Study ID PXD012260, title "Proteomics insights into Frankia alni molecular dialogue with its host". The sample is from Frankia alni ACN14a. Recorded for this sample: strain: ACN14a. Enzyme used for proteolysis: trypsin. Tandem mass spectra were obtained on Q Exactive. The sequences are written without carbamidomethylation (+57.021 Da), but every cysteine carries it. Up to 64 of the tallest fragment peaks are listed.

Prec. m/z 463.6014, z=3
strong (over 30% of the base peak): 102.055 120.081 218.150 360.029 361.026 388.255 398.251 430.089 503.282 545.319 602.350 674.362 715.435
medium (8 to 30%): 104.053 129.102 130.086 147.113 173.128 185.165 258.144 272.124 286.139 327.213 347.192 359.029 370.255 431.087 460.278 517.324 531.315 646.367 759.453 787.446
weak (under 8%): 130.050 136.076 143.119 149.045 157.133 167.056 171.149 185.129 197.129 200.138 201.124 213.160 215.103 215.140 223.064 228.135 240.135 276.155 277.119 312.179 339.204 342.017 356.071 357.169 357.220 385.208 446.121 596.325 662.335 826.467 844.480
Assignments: 147.113 y_1 +K, 218.150 y_2 +A, 388.255 y_4 +GI, 503.282 y_5 +D, 602.350 y_6 +V, 715.435 y_7 +L, 844.480 y_8 +E, 327.213 b_3 +RGL, 398.251 b_4 +A, 545.319 b_5 +F, 674.362 b_6 +E, 787.446 b_7 +L, 129.102 y_1-H2O, 130.086 y_1-NH3, 200.138 y_2-H2O, 201.124 y_2-NH3, 826.467 y_8-H2O, 370.255 a_4, 517.324 a_5, 646.367 a_6, 759.453 a_7, 157.133 internal LA-CO, 185.129 internal LA, 185.165 internal LV-CO, 213.160 internal LV, 215.103 internal VD, 272.124 internal VDG, 277.119 internal FE, 286.139 internal DGI, 385.208 internal LVDG, 102.055 immonium E, 120.081 immonium F
Shortlist:
1. RGLAFELVDGIAK: firm
Modified residues: none
Intensity explained: 70%
Backbone bonds with an ion: 9 of 12
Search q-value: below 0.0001